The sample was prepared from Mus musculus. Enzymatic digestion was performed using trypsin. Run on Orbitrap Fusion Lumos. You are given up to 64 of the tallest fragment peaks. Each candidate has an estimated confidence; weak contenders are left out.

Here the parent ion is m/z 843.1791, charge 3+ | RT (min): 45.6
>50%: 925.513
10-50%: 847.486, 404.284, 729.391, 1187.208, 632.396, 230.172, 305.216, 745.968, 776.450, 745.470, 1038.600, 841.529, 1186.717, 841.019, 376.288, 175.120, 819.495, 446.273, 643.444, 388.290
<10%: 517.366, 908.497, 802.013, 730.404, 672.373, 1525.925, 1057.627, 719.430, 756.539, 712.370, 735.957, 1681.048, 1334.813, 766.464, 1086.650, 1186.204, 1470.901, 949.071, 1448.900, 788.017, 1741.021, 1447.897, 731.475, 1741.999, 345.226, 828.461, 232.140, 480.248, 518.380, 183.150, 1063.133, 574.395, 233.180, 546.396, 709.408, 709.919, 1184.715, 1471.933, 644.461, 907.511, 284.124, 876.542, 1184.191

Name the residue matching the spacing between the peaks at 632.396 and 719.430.
Observed difference: 87.034. Matching residue: serine (S). Residue mass: 87.032.

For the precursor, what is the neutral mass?
The m/z less the proton mass (1.00728), all multiplied by 3, is 2526.515 Da.

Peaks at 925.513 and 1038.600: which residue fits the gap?
Taking the difference yields 113.087, in agreement with leucine or isoleucine (L/I), residue mass 113.084.

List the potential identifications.
1. (tmtpro)-VLDSGAPIK(tmtpro)IPVGPETLGR | 99%

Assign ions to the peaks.
y1 175.120 | y2 232.140 | int. GPE 284.124 | cleaved tag 305.216 | y3 345.226 | a1 376.288 | b1 404.284 | y4 446.273 | int. PVGPE 480.248 | b2 517.366 | int. IK(tmtpro) 546.396 | b3 632.396 | int. PIK(tmtpro) 643.444 | y6 672.373 | y7-NH3 712.370 | b4 719.430 | y7 729.391 | y11(2+) 735.957 | b9(2+) 745.470 | b9(2+) isotope 745.968 | b5 776.450 | b10(2+) 802.013 | a6 819.495 | y8 828.461 | y13(2+) 841.019 | b11-H2O(2+) 841.529 | b6 847.486 | y14(2+) 876.542 | y9-H2O 907.511 | y9-NH3 908.497 | y9 925.513 | y10 1038.600 | b8 1057.627 | y11 1470.901 | b9-H2O 1471.933 | y13 1681.048

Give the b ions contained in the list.
b1, b2, b3, b4, b5, b6, b8, b9 and b10.